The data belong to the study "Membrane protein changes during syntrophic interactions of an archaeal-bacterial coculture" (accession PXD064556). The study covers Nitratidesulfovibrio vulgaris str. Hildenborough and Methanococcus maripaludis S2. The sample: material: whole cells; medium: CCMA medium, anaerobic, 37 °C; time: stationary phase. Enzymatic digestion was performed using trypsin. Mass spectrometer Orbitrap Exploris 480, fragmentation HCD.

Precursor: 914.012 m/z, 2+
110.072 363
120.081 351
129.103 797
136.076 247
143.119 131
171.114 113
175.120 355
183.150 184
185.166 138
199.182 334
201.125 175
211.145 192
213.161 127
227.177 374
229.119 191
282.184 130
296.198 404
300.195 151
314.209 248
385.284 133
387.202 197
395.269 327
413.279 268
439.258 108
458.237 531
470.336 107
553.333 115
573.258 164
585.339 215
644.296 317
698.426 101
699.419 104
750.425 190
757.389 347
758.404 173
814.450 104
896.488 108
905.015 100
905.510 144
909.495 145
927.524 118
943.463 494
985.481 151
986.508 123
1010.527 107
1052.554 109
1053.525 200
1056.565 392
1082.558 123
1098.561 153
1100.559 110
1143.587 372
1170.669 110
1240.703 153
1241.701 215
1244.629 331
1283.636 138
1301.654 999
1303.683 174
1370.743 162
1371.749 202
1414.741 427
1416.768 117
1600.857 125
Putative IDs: {"ILSVLGTSLWLADAPDR": "firm"}
Share of listed intensity explained: 58% | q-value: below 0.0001 | Taxon: Nitratidesulfovibrio vulgaris | Order not shown by the fragments: P15-D16
Assignments: y1 (175.12), y3 (387.20), y4 (458.24), y5 (573.26), y6 (644.30), y7 (757.39), y8 (943.46), y9 (1056.57), y10 (1143.59), y11 (1244.63), y12 (1301.65), y13 (1414.74), y15 (1600.86), b2 (227.18), b3 (314.21), b4 (413.28), y12-H2O (1283.64), b3-H2O (296.20), b4-H2O (395.27), a2 (199.18), a4 (385.28), p-H2O++ (905.02), LG-CO internal (143.12), LG internal (171.11), VL-CO internal (185.17), LS internal (201.13), VL internal (213.16), LSV-H2O internal (282.18), LSV internal (300.20), p-H2O++ M+1 (905.51)